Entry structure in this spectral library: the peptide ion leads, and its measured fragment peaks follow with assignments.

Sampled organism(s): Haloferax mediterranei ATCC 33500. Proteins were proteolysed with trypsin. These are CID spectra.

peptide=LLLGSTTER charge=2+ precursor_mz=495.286
60.0425;6,70.0637;20,86.0950;36 [imm. L/I],102.0528;9,120.0796;7,161.0054;11,161.0899;8,171.1165;7
175.1165;5 [y1],189.0984;10,199.1537;6,199.1806;78 [a2],200.1034;5,200.1889;13,201.0883;12,207.1108;13
210.0283;7,226.1149;7,227.1748;100 [b2],256.0533;12,263.0958;11,311.0447;7,325.1751;5,340.1644;8
340.2622;8 [b3],341.2663;8,344.6020;7,363.0806;9,364.1407;11,372.9443;5,373.1993;18 [y7-H2O²⁺],382.2028;16 [y7²⁺]
392.0631;5,405.1946;5,412.9570;7,420.3134;5,422.5190;12,423.1513;11,429.1806;7,443.1241;5
446.1347;11,450.8153;6,458.8010;12,461.4116;10,468.1501;6,475.1727;8,480.8652;12,486.2934;5
490.2298;6,491.2551;12,540.2245;8,587.7720;5,593.2819;7 [y5],617.3084;10,621.6979;6,625.2542;10
642.3414;8,650.3062;32 [y6],749.2657;11,754.3889;6,763.3953;81 [y7],765.4136;6,932.6991;5,1475.7198;7
Est. probability: 95%

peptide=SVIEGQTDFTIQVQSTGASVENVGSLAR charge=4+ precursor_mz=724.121
55.0527;11,60.0430;19 [imm. S],72.0791;66 [imm. V],74.0579;16,84.0444;12 [imm. E-H2O],86.0959;100 [imm. L/I],87.0550;17 [imm. N],91.0549;9
101.0695;30 [imm. Q],102.0538;12 [imm. E],114.0517;10,115.0841;12,120.0793;29 [imm. F],123.1127;9,136.0737;27,147.1115;15
159.1115;21 [a2],175.1189;16 [y1],187.1077;24 [b2],198.0889;13 [int QS-H2O],214.1187;13 [int NV],215.1362;11,216.0970;10 [int QS],228.1326;15 [int QV]
242.1494;12 [int IQ],243.1353;16 [int IE],246.1562;13 [y2],297.1581;10,316.1705;11,327.2011;13,339.1619;15,359.2377;11 [y3]
421.1743;10,427.2055;10,429.2303;15 [b4],486.2575;12 [b5],491.2616;12,503.2929;98 [y5],530.7515;12,579.2682;12
583.2731;12,596.2903;10,596.7729;15,601.3794;10,602.3660;19 [y6],614.3073;9 [b6],665.9690;10,694.3651;10
715.3475;11,716.4039;22 [y7],717.3914;11,721.8863;11,729.3642;10 [y15-H2O²⁺],738.3826;9 [y15²⁺],738.8704;11,761.3820;10
828.4140;14 [y8-NH3],834.4311;19,845.4435;28 [y8],877.4406;10,944.5132;9 [y9],977.4573;10 [b9],1031.5388;13 [y10],1061.4854;9 [b10-NH3]
Est. probability: 99%

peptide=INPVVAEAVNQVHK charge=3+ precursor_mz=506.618
58.0649;12,70.0275;6,70.0645;7 [imm. P],72.0810;30 [imm. V],86.0959;77 [imm. L/I],130.0905;10,131.1167;15,141.0672;12
141.1013;14,147.1121;17 [y1],167.0775;6,169.1327;14 [int PV-CO],183.1130;13,184.1074;7 [int NP-CO],197.1276;50 [int PV],200.1397;20 [a2]
211.1036;31 [b2-NH3],212.1020;9 [int NP],214.1193;10 [int VN],228.1345;86 [b2],243.1004;6,266.1501;7,267.1463;10 [y2-NH3],285.1721;5
298.1414;7,311.1665;13,322.9169;5,368.1832;8,379.2330;9,398.2014;5,398.2642;8,399.2767;7
403.0267;10,424.2489;5 [b4],430.8977;32,431.2435;35,443.9027;12,462.1647;14,462.7502;5 [y8²⁺],480.2373;7
485.1919;12,495.5847;10,498.7580;13,500.9474;9 [precursor-NH3³⁺],511.2961;6 [y4],568.3024;9,572.8027;10,594.3436;14
595.2699;8,625.3422;13 [y5],637.3355;9,637.8532;9,638.3947;6,645.8620;100 [y12²⁺],646.0038;10,672.8737;8
703.3604;13,724.4238;10 [y6],873.4169;9,883.3099;11,925.4852;8,995.5317;19 [y9],1094.5907;12 [y10],1095.5918;18
Est. probability: 99%

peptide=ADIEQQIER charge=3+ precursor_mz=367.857
70.0633;12,84.0449;38 [imm. E-H2O],86.0958;100 [imm. L/I],87.0919;12,101.0704;18 [imm. Q],102.0537;15 [imm. E],104.0491;10,113.0687;11
116.0694;9,131.0821;12,132.1036;9,141.0647;9,159.0822;9,161.0907;24,175.0861;7,175.1168;25 [y1]
187.0697;33 [b2],189.0892;9,198.0936;8,201.1215;18,212.9640;8,236.0013;7,240.0980;17,243.1319;17
246.3721;9,257.1212;9,266.9824;11,274.1187;9,286.1458;7 [y2-H2O],300.1573;12 [b3],304.1629;61 [y2],306.1071;7
306.1589;7,321.1192;9,328.6771;13 [y5-NH3²⁺],341.4256;11,349.1537;8,349.9883;9,350.1517;10,351.4275;10
353.4920;8,356.1313;11,358.1574;7 [int DIE],358.2015;7,359.6758;17,374.2079;9,384.1825;9,385.7009;11
407.1346;8,417.1328;11,417.2448;25 [y3],419.1944;8,441.1947;7,454.6667;7,458.7388;11,464.2162;8
474.2866;8,481.6674;7,545.3179;15,546.3187;16,557.2479;10 [b5],567.2318;7,685.3141;12 [b6],802.4127;7 [y6]
Est. probability: 99%